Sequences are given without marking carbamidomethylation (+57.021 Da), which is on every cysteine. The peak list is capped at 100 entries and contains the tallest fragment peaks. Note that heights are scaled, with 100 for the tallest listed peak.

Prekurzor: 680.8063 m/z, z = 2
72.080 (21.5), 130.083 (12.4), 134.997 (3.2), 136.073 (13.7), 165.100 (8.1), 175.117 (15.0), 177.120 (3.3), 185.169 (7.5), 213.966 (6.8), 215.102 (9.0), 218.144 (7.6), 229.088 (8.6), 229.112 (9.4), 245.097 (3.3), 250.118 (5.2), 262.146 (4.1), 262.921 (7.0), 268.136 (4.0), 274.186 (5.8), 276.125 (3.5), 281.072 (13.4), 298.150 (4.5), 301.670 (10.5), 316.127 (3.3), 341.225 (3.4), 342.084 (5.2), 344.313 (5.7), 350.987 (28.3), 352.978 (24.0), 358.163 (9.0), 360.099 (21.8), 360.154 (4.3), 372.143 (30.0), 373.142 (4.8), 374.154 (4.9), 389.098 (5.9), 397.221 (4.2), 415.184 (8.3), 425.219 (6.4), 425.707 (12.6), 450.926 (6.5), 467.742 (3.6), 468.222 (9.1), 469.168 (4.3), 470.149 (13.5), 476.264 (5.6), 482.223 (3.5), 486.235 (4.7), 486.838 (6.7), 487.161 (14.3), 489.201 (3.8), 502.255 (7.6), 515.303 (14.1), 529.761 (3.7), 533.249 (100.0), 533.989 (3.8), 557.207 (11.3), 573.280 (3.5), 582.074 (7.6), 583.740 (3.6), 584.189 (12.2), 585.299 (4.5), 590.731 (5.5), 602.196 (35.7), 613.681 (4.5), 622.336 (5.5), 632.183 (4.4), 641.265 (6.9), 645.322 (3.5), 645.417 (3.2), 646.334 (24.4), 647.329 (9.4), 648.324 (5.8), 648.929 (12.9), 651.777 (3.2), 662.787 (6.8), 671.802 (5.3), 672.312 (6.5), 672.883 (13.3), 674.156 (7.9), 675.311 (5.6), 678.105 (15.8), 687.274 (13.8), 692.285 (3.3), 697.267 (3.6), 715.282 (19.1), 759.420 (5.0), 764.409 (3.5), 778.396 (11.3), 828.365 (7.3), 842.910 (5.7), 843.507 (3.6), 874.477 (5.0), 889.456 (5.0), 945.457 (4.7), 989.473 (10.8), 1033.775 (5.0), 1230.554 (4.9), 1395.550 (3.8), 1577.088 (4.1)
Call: [+27.9949]-DVEDDIIPTCR
Confidence: 85%
Modifications: formylation on the N-terminus
Molecular formula: C55H89N15O23S
Mass error: +0.3 ppm
Cleavages seen: 6 of 10
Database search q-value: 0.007
Protein match: NADP-dependent oxidoreductase domain-containing protein (L484_022319, W9QJ44)
Neutral mass: 1359.598 Da
Ions assigned:
72.080 imm(V)
175.117 y(1)
215.102 a(2)
372.143 b(3)
486.235 y(8)-H2O^2
487.161 b(4)
533.249 y(4)
584.189 b(5)-H2O
602.196 b(5)
646.334 y(5)
671.802 p-H2O^2
697.267 b(6)-H2O
715.282 b(6)
759.420 y(6)
828.365 b(7)
989.473 y(8)

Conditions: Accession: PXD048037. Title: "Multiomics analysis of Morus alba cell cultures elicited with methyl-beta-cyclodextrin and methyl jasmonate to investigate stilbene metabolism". Derived from Morus alba. The enzyme used for digestion was trypsin. The spectra come from 6550 iFunnel Q-TOF LC/MS, and fragmentation was by CID.